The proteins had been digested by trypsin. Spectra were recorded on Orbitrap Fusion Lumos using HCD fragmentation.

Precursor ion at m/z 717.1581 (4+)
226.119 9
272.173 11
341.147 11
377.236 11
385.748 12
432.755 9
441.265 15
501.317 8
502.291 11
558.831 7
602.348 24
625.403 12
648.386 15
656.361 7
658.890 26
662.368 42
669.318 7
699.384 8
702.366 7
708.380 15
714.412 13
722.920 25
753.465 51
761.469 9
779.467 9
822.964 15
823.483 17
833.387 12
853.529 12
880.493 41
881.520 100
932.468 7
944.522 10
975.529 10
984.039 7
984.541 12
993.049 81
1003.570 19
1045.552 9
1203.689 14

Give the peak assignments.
[(272.173, "y2"), (501.317, "y4"), (648.386, "y5"), (761.469, "y6"), (1003.570, "y9"), (502.291, "y9(2+)"), (558.831, "y10(2+)"), (1203.689, "y11"), (602.348, "y11(2+)"), (658.890, "y12(2+)"), (722.920, "y13(2+)"), (779.467, "y14(2+)"), (880.493, "y16(2+)"), (944.522, "y17(2+)"), (993.049, "y18(2+)"), (662.368, "y18(3+)"), (625.403, "b5"), (753.465, "b6"), (377.236, "b6(2+)"), (881.520, "b7"), (441.265, "b7(2+)"), (714.412, "y13-NH3(2+)"), (984.039, "y18-H2O(2+)"), (984.541, "y18-NH3(2+)"), (432.755, "b7-NH3(2+)"), (853.529, "a7"), (226.119, "int QP"), (341.147, "int PQD")]

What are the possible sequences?
- LLRELQQPQDSLQLSLGNALFTKPR (0.99)

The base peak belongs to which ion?
m/z 881.520 is assigned as b7, that is, the first 7 residues (LLRELQQ), charge 1+.

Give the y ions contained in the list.
y2, y4, y5, y6, y9, y10, y11, y12, y13, y14, y16, y17 and y18.

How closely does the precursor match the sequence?
The error is +5.6 ppm relative to the theoretical m/z of 717.1541.

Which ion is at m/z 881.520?
At m/z 881.520: b7, corresponding to the first 7 residues (LLRELQQ), charge 1+.